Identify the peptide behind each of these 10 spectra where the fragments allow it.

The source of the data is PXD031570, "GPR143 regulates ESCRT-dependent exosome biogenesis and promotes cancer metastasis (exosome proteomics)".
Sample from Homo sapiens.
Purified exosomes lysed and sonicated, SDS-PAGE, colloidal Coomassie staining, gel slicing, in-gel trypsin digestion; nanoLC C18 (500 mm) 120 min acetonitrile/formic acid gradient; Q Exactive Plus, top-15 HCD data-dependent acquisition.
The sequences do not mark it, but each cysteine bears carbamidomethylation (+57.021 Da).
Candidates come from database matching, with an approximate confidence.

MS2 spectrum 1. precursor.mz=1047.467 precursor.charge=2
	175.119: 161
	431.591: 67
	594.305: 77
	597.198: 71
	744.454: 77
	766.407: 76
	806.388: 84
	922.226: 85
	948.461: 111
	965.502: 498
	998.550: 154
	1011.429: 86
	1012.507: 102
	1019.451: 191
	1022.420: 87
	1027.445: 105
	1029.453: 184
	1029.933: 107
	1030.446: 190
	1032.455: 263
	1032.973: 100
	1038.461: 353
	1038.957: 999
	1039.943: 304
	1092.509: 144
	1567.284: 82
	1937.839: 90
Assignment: no reliable match

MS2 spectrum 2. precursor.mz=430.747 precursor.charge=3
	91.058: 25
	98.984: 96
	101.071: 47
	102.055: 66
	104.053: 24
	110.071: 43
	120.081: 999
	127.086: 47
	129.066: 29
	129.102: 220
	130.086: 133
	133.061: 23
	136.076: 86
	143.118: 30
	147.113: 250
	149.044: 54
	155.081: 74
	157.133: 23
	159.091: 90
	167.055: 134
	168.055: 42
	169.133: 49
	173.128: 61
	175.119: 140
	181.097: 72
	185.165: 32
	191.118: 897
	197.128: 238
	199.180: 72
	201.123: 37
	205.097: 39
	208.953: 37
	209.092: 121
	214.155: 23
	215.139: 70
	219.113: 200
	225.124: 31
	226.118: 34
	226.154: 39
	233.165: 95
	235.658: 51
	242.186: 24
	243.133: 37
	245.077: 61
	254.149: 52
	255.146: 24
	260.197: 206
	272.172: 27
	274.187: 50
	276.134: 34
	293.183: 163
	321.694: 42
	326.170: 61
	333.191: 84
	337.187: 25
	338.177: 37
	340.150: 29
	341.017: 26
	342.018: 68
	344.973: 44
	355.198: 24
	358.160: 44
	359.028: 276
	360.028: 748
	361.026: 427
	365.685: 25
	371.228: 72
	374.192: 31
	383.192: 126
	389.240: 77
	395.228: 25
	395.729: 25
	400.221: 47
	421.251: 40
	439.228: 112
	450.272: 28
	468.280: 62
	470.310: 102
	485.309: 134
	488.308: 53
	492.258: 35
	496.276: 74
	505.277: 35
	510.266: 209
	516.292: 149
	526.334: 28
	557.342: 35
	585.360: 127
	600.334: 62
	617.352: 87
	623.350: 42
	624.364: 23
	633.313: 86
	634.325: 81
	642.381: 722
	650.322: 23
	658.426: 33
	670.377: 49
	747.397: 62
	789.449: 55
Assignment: no confident match

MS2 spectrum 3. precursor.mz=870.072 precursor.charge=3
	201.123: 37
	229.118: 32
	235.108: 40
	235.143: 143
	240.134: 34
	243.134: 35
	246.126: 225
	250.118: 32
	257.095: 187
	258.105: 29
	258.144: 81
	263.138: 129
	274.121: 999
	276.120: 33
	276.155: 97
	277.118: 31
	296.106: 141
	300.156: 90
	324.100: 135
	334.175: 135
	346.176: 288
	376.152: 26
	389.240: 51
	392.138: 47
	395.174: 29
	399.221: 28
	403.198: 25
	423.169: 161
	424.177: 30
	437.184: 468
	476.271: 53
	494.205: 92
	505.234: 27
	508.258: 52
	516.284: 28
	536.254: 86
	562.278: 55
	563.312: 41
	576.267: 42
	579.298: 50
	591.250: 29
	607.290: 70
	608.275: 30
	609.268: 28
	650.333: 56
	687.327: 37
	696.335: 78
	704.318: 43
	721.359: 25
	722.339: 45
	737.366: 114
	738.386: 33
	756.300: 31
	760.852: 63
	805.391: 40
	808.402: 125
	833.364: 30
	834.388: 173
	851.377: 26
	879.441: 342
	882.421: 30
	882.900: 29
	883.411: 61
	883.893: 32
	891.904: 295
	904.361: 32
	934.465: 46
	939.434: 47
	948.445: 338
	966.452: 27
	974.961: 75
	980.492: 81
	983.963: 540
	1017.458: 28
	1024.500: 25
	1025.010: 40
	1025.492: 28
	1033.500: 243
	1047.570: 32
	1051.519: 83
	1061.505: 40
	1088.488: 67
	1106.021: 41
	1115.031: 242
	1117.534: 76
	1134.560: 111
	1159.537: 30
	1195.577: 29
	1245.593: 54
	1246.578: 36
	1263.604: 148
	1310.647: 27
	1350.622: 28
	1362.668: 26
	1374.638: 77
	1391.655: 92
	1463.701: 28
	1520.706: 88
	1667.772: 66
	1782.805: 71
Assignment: not identified

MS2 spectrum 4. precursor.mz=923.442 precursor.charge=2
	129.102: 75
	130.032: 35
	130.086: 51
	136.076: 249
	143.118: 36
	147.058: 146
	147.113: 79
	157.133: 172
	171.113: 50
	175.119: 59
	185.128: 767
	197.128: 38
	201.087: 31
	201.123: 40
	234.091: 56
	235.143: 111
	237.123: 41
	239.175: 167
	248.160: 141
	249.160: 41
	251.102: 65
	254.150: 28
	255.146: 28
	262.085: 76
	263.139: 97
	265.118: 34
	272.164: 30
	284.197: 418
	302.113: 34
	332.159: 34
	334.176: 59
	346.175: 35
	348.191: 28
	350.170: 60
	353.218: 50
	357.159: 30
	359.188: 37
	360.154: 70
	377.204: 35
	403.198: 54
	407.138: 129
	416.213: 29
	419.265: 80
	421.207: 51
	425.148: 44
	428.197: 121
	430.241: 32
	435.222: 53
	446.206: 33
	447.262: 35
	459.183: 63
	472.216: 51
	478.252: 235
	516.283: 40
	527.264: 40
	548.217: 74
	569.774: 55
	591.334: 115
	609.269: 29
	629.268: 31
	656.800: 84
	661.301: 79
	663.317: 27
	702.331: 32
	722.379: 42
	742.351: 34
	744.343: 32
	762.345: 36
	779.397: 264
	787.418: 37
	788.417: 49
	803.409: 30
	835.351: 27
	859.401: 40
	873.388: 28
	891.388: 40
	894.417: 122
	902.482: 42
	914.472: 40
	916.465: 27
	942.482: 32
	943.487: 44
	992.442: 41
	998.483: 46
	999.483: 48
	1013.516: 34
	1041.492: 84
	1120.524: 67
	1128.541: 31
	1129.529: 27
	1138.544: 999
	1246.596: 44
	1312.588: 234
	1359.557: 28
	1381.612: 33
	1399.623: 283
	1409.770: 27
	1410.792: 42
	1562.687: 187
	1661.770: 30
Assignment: WPPPVEPGTAVTS(ph)AQTK
ID confidence: fair, 80%
Alternatives: WPPPVEPGTAVT(ph)SAQTK (speculative, 15%)
Labelled peaks, taking the likeliest candidate: 129.10 y_1-H2O, 130.09 y_1-NH3, 147.11 y_1, 248.16 y_2, 249.16 y_2 M+1, 359.19 y_3-NH3, 447.26 y_4, 478.25 b_4, 516.28 y_5-H3PO4, 787.42 y_8-H3PO4, 803.41 b_7, 1381.61 b_13-H2O, 1399.62 b_13

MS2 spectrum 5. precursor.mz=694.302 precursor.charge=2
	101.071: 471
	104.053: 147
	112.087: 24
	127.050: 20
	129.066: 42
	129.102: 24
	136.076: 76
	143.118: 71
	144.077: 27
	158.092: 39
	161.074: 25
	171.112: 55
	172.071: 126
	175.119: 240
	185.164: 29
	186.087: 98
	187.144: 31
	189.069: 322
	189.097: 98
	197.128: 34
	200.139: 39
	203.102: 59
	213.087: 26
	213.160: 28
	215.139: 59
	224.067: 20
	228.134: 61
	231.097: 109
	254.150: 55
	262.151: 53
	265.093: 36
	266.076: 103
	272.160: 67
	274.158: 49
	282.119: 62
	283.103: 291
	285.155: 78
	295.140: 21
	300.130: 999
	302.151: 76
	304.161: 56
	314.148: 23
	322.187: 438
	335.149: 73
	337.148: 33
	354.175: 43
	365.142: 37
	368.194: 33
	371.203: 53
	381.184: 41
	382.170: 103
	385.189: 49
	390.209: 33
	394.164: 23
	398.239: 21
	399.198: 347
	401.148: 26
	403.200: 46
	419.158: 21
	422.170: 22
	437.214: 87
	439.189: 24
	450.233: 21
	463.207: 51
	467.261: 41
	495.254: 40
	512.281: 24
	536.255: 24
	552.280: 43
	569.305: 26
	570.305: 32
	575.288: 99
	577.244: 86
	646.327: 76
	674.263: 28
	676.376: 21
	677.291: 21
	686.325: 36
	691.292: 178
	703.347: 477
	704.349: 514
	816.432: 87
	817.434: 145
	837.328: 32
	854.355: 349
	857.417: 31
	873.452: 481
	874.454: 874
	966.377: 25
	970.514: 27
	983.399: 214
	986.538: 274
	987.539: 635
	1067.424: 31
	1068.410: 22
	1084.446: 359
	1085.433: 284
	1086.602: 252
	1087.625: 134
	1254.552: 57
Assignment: unidentified

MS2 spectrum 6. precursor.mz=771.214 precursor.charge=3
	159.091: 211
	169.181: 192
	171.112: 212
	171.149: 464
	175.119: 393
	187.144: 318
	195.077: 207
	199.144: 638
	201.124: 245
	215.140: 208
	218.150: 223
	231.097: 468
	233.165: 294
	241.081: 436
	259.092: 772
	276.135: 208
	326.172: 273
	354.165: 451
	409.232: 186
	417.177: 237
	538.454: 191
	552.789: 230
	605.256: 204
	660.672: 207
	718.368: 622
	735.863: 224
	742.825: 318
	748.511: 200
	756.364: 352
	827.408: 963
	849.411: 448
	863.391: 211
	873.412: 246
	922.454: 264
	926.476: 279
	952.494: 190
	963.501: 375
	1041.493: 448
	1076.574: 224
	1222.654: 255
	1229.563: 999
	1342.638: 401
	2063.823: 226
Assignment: no reliable match

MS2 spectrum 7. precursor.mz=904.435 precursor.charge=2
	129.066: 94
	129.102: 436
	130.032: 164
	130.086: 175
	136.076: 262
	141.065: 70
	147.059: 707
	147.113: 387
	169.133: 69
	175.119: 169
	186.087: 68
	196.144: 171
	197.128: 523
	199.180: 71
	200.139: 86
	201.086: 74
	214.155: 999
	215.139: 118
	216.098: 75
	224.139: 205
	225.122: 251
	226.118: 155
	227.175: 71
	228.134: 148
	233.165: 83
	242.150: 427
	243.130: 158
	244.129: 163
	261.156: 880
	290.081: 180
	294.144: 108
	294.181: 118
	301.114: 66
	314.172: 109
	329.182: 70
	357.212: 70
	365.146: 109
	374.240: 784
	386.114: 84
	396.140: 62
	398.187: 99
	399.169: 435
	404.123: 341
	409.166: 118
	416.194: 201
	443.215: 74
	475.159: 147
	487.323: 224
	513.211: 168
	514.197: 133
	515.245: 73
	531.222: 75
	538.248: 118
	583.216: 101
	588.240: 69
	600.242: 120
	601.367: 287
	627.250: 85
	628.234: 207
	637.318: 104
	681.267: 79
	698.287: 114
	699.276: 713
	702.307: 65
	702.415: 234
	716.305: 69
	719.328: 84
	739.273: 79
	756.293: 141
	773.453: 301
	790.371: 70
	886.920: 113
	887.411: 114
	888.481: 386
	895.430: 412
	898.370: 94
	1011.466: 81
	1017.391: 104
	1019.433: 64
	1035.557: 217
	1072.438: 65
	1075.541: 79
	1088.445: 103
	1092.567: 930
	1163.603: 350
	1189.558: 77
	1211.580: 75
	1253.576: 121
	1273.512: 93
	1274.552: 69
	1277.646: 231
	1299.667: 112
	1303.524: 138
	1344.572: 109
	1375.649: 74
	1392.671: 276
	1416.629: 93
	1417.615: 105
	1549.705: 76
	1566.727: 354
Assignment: no peptide assigned

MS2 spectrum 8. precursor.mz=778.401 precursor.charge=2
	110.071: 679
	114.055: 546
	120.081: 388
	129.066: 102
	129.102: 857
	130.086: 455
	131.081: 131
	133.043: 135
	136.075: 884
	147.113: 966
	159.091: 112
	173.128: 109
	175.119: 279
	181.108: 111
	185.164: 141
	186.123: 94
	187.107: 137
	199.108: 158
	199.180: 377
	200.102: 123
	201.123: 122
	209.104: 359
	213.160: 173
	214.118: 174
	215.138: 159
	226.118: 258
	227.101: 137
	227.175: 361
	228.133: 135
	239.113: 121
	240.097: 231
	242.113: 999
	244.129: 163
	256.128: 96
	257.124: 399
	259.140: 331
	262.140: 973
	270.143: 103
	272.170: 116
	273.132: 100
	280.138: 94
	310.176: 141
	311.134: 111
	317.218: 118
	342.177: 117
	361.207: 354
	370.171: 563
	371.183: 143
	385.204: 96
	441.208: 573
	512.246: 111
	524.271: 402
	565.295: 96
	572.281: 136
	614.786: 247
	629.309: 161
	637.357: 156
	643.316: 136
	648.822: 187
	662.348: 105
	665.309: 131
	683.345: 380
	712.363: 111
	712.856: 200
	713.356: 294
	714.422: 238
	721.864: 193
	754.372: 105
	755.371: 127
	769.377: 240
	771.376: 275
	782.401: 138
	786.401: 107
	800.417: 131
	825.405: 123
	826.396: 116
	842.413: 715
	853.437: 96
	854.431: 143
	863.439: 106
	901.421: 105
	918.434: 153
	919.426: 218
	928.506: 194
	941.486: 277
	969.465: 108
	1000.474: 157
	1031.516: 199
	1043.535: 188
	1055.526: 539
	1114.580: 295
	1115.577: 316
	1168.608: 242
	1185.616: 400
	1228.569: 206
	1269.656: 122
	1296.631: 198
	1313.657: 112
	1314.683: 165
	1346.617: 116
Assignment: (ac)-AQKVPFSSQVIT(ph)K at M+1
ID confidence: good, 95%
Alternatives: nothing close
PTMs: acetylation on the N-terminus and phosphorylation on T12
Order not shown by the fragments: V4-F6, S8-V10, I11-T12
Labelled peaks: 114.06 b_1, 120.08 imm F, 129.10 y_1-H2O, 130.09 y_1-NH3, 147.11 y_1, 214.12 a_2, 242.11 b_2, 441.21 y_3, 648.82 y_11-NH3²⁺, 712.36 y_12-H2O²⁺, 712.86 y_12-NH3²⁺, 713.36 y_12-NH3²⁺ M+1, 755.37 y_6, 769.38 prec-NH3²⁺, 782.40 b_7-H2O, 800.42 b_7, 842.41 y_7, 1114.58 b_10, 1115.58 b_10 M+1, 1185.62 y_10, 1296.63 y_11-NH3, 1313.66 y_11

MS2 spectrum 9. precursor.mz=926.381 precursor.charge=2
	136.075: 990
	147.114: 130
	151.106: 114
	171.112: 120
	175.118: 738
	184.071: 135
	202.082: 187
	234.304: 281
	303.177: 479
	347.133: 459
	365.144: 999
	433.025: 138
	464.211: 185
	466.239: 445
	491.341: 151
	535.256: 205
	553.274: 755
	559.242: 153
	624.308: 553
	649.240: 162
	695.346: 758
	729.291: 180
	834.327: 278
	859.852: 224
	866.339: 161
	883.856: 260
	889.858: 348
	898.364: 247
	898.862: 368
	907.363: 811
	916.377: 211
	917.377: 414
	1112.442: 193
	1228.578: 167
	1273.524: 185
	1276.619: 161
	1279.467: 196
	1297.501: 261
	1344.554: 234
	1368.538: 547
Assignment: unassigned

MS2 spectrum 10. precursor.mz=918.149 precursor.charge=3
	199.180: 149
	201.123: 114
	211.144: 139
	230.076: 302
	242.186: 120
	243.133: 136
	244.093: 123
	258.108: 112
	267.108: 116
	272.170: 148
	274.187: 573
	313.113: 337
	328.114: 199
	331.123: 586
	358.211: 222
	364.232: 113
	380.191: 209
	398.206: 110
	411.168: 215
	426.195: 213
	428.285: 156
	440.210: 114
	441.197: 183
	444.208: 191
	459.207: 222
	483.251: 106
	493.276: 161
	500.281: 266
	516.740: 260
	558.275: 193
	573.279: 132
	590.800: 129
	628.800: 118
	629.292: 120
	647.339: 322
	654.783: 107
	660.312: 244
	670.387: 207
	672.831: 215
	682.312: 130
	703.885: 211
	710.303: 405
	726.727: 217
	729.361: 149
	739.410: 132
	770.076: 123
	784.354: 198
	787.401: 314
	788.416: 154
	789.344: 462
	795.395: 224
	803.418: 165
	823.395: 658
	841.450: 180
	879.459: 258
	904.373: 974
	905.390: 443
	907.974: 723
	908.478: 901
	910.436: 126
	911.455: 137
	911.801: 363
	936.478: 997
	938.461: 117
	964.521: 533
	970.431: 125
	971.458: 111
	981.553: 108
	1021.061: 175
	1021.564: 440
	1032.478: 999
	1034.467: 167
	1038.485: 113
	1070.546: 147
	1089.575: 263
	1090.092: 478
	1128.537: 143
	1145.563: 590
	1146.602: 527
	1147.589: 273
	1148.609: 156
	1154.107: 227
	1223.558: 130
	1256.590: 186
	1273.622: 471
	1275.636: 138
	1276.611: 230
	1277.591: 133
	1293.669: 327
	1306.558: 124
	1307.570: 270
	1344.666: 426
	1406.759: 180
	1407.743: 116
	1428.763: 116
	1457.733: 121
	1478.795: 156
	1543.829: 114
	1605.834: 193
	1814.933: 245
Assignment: unassigned